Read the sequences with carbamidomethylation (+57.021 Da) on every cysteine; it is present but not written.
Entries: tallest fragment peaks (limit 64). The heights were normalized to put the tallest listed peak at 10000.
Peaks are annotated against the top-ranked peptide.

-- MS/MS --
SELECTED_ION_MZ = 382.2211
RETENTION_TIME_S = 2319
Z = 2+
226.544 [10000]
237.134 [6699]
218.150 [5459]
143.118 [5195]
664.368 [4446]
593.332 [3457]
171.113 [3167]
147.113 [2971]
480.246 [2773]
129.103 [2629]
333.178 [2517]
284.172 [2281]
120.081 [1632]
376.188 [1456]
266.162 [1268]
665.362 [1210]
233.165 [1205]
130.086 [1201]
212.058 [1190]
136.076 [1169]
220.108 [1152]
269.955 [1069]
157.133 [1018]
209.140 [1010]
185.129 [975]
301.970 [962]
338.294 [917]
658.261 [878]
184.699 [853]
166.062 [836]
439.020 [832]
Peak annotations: 147.113: y1 +K, 218.150: y2 +A, 333.178: y3 +D, 480.246: y4 +F, 593.332: y5 +L, 664.368: y6 +A, 171.113: b2 +VA, 129.103: y1-18, 130.086: y1-17, 143.118: a2, 157.133: internal AL-28, 185.129: internal AL, 376.188: internal LFD, 120.081: immonium F
Potential peptides:
#1 VALFDAK, probability 99%
Molecular formula: C36H58N8O10
Theoretical neutral mass: 762.4276 Da
Cleavages seen: 6 of 6
Stretches of unproven order: none

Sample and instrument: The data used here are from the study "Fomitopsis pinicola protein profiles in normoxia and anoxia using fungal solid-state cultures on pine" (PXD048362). organism=Fomitopsis pinicola. The digestion used trypsin. Which instrument? Orbitrap Exploris 480.